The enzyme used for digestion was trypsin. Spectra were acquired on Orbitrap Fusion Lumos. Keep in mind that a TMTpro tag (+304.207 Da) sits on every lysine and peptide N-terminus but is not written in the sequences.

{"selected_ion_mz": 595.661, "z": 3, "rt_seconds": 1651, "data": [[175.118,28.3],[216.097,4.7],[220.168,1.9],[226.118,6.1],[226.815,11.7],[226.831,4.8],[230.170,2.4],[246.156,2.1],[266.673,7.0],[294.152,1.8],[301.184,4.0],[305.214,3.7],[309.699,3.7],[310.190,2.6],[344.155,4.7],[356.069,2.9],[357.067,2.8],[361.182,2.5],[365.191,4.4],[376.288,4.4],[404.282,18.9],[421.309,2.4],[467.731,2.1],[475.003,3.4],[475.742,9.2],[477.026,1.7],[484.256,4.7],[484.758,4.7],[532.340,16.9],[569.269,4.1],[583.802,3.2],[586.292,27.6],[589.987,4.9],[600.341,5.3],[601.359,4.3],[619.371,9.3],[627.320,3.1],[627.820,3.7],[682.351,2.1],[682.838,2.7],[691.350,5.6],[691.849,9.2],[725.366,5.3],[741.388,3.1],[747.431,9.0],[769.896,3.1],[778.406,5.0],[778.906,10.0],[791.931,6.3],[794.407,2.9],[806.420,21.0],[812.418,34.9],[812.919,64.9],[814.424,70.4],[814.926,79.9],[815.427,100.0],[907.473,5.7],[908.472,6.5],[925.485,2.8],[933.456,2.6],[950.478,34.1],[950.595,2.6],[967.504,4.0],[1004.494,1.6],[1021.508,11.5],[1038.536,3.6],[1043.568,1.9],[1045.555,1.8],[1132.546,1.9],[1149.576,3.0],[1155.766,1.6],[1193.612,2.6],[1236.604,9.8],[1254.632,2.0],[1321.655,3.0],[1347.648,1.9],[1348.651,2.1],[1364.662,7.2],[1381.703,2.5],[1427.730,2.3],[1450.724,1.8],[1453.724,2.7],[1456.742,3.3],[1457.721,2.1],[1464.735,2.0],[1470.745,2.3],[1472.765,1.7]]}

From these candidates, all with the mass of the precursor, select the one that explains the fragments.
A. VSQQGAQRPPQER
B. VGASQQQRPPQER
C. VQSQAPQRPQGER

C

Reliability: firm, 99%
Fragment annotation: 175.12 (y1); 361.18 (y3); 586.29 (y5); 967.50 (y8); 484.26 (y8 2+); 1038.54 (y9); 583.80 (y10 2+); 627.32 (y11 2+); 691.35 (y12 2+); 404.28 (b1); 532.34 (b2); 619.37 (b3); 747.43 (b4); 1043.57 (b7); 600.34 (b8 2+); 344.16 (y3-NH3); 569.27 (y5-NH3); 725.37 (y6-NH3); 950.48 (y8-NH3); 475.74 (y8-NH3 2+); 1021.51 (y9-NH3); 1149.58 (y10-NH3); 1236.60 (y11-NH3); 1364.66 (y12-NH3); 682.84 (y12-NH3 2+); 601.36 (b3-H2O); 376.29 (a1); 589.99 (precursor-NH3 3+); 305.21 (whole tag); 484.76 (y8 2+ 13C); 627.82 (y11 2+ 13C); 691.85 (y12 2+ 13C)